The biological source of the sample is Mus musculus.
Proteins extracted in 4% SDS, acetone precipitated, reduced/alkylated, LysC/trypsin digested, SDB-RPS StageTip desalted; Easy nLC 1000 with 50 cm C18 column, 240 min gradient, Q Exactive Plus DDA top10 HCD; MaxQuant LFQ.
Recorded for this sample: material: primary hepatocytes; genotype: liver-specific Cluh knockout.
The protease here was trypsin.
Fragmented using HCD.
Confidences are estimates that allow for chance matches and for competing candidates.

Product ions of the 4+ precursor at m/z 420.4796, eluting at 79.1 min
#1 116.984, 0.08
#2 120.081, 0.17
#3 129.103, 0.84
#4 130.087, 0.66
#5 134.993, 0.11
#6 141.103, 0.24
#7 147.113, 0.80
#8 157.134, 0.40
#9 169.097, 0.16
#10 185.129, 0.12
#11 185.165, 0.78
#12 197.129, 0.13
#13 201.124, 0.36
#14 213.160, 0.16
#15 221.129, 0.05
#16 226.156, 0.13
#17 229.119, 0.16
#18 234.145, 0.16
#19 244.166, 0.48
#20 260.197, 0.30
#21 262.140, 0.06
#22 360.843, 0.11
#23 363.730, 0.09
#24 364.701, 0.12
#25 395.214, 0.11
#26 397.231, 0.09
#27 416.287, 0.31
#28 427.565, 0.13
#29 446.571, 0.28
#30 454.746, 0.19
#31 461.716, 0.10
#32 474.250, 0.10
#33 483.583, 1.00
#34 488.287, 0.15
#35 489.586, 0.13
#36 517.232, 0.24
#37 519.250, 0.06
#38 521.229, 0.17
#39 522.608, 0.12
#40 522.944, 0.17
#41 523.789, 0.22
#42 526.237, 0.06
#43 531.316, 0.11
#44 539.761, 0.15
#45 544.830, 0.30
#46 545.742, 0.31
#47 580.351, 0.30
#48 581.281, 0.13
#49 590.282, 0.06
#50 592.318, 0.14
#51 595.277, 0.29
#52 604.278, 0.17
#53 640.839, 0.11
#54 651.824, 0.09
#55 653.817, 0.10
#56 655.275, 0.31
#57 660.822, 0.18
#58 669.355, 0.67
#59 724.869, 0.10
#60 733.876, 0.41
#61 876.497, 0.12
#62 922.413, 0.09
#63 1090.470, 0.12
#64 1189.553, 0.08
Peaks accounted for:
129.103 y1-H2O+
130.087 y1-NH3+
147.113 y1+
185.165 a2+
201.124 int(VE-CO)
213.160 b2+
229.119 int(VE)
260.197 y2+
395.214 y10+++
416.287 y4+
427.565 y11+++
446.571 y12+++
474.250 y8++
489.586 y13+++
522.608 y14+++
522.944 y14+++ M+1
523.789 y9++
531.316 y5+
592.318 y10++
640.839 y11++
651.824 b12-H2O++
660.822 b12++
669.355 y12++
724.869 y13-H2O++
733.876 y13++
Interpretation: LVEGPHVREMN(deam)GVLK
Posterior probability: 99%
Mods: deamidation on N11; Mass error: +1.2 ppm; Matched intensity: 51%; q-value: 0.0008; Protein: Malonyl-CoA decarboxylase, mitochondrial (Mlycd, Q99J39); Residues: 168-182; Species: Mus musculus; Residues the ladder does not order: R8-M10